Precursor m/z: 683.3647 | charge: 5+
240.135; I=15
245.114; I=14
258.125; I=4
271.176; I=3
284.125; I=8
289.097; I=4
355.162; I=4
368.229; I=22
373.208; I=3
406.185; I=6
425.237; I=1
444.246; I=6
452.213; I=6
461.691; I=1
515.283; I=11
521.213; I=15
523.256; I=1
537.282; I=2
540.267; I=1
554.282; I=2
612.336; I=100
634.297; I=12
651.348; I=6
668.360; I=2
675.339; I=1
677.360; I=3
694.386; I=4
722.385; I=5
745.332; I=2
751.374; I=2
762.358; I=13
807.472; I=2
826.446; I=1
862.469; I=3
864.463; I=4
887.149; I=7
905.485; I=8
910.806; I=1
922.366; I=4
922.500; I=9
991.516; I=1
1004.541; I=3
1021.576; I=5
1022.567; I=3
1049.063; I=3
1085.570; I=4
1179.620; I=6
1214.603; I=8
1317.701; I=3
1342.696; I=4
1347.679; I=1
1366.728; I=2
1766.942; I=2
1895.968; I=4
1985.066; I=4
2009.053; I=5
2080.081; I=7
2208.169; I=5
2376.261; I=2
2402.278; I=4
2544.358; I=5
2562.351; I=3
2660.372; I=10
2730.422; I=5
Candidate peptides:
- WASTTKPEALEKPVLDELAKPAPADAAPAAKPE [0.99]
Modified residues: none; Calculated mass: 3411.7926 Da; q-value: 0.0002; Precursor neutral mass: 3411.787 Da; Residues whose order the peaks leave open: W1-A2, S3-K6, P7-L10, P13-L15, P21-A22, P23-A24, P32-E33
Annotation: 240.135: int(APA), 245.114: y2, 258.125: b2, 271.176: int(AAK), 284.125: int(PAD), 355.162: int(APAD), 368.229: int(AKPA), 373.208: y3, 425.237: int(PVLD), 444.246: y4, 452.213: int(PAPAD), 515.283: y5, 540.267: int(PEALE), 554.282: int(PVLDE), 612.336: y6, 668.360: int(PEALEK), 675.339: b6, 826.446: b15^2, 887.149: b25^3, 910.806: b26^3, 1085.570: b10, 1179.620: b22-H2O^2, 1214.603: b11, 1342.696: b12, 1766.942: b16, 1895.968: b17, 2009.053: b18, 2080.081: b19, 2208.169: b20, 2376.261: b22, 2544.358: b24, 2730.422: b26

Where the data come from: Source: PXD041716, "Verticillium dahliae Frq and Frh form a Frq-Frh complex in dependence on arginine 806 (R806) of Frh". Sample organism: Verticillium dahliae JR2. The sample: strain: JR2; material: mycelium; medium: simulated xylem medium; time: 2 days; extract: GFP pull-down eluate. The digest was prepared with trypsin. What were the spectra measured on? Q Exactive HF. Charge deconvolution was applied to those fragments whose charge was readable.